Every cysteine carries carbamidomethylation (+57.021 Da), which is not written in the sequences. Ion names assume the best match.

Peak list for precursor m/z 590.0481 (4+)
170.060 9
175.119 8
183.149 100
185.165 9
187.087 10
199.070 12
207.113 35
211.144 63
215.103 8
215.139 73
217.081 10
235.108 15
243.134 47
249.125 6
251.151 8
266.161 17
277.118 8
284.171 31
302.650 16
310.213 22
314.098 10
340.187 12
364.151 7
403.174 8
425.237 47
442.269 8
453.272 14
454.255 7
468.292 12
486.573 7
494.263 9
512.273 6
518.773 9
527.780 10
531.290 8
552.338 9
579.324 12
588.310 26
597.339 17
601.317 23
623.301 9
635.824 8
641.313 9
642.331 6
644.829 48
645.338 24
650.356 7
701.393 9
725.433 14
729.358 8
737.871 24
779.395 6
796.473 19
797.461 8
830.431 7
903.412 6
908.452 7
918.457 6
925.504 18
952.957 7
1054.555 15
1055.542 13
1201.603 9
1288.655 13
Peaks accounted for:
mz,ion
284.171,y2
468.292,y4
597.339,y5
725.433,y6
796.473,y7
266.161,y7³⁺
925.504,y8
1054.555,y9
527.780,y9²⁺
601.317,y10²⁺
1288.655,y11
644.829,y11²⁺
737.871,y12²⁺
903.412,y15²⁺
952.957,y16²⁺
243.134,b2
340.187,b3
453.272,b4
552.338,b5
579.324,y5-H2O
454.255,y8-H2O²⁺
518.773,y9-H2O²⁺
635.824,y11-H2O²⁺
729.358,y12-NH3²⁺
215.139,a2
183.149,PI-CO internal
199.070,SE-H2O internal
207.113,SF-CO internal
211.144,PI internal
215.103,VD internal
217.081,SE internal
235.108,SF internal
249.125,FE-CO internal
251.151,LH internal
277.118,FE internal
310.213,PIV internal
364.151,SFE internal
425.237,PIVD internal
442.269,KEAL internal
512.273,PIVDS internal
641.313,PIVDSE internal
Sequence: IEPIVDSEWSFEEAKEALHK [confident]
Chemical formula: C107H161N25O35; Monoisotopic mass: 2356.1587 Da; Error: +1.9 ppm; Share of listed intensity explained: 78%; Cleavages seen: 14 of 19; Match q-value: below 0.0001; Organism: Echinococcus multilocularis; Observed mass: 2356.163 Da

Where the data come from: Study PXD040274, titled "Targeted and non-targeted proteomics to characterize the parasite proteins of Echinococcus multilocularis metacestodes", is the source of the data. Taxon: Echinococcus multilocularis. Conditions of this sample: material: metacestode vesicle tissue; method: nanoLC C18, Q Exactive, data-dependent label-free. The peptides come from proteins digested with trypsin. For these spectra the fragmentation method was HCD.